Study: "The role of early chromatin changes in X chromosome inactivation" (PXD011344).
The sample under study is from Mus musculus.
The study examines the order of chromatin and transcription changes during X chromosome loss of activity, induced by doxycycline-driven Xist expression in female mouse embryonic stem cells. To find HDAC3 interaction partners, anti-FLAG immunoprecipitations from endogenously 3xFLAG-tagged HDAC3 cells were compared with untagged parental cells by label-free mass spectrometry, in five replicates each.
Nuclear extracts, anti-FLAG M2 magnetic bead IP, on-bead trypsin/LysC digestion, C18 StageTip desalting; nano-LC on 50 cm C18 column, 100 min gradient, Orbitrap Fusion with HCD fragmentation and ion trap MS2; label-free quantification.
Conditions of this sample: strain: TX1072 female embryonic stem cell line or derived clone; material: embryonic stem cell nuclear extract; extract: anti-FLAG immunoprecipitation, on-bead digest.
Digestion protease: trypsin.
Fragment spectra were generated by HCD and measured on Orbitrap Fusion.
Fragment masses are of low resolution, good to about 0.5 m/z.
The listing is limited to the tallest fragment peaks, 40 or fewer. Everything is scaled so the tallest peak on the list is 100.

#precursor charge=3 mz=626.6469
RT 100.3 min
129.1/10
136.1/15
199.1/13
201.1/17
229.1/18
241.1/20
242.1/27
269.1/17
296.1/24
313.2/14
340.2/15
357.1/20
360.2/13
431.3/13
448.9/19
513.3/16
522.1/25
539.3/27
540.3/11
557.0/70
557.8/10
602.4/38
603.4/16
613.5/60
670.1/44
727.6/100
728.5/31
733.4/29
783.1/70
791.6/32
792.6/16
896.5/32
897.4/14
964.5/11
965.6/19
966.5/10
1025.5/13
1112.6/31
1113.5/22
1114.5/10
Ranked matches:
  (-17.03)-QALQDLLSEYM(+15.99)NNVLK - fairly confident
PTMs: cyclisation to pyroglutamate on the N-terminus and oxidation on M11
Formula: C82H132N20O28S
Mass error: -2.8 ppm
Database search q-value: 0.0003
From protein: Catenin alpha-2 (Ctnna2, Q8BS72)
Taxon: Mus musculus
Measured neutral mass: 1876.919 Da
Assigned peaks: 129.1 -> y1-H2O; 136.1 -> imm. Y; 242.1 -> y2-H2O; 296.1 -> b3; 539.3 -> b5; 540.3 -> b5 iso1; 557.0 -> y9++; 613.5 -> y10++; 670.1 -> y11++; 727.6 -> y12++; 783.1 -> y13-H2O++; 791.6 -> y13++